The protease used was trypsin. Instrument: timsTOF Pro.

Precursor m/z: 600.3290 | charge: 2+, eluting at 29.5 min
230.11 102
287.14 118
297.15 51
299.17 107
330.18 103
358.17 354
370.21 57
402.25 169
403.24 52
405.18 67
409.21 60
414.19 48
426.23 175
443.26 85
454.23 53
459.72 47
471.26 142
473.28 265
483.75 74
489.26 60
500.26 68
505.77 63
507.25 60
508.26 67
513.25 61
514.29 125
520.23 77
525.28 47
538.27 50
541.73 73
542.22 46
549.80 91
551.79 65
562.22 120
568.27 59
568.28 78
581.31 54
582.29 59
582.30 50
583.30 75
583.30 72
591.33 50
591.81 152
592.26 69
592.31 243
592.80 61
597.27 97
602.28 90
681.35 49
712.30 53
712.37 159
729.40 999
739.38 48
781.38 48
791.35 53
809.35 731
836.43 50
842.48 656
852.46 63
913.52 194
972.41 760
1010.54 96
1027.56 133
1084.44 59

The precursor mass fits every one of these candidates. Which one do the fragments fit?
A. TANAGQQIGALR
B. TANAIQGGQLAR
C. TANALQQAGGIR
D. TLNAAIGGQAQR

Option C: TANALQQAGGIR. The b and y ions that match come to 7 for A, 9 for B, 11 for C and 3 for D.

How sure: 99%
Matched peaks:
729.40 → y7
842.48 → y8
358.17 → b4
473.28 → y5
913.52 → y9
402.25 → y4
712.37 → y7-NH3
591.81 → prec-NH3(2+)
471.26 → b5
1027.56 → y10
514.29 → y10(2+)
287.14 → b3
299.17 → internal-NAL
330.18 → a4
1010.54 → y10-NH3
549.80 → y11(2+)
443.26 → a5
505.77 → y10-NH3(2+)
582.29 → b6-NH3
370.21 → internal-LQQ
581.31 → b6-H2O
454.23 → b5-NH3
591.33 → prec-H2O(2+)
781.38 → b8-NH3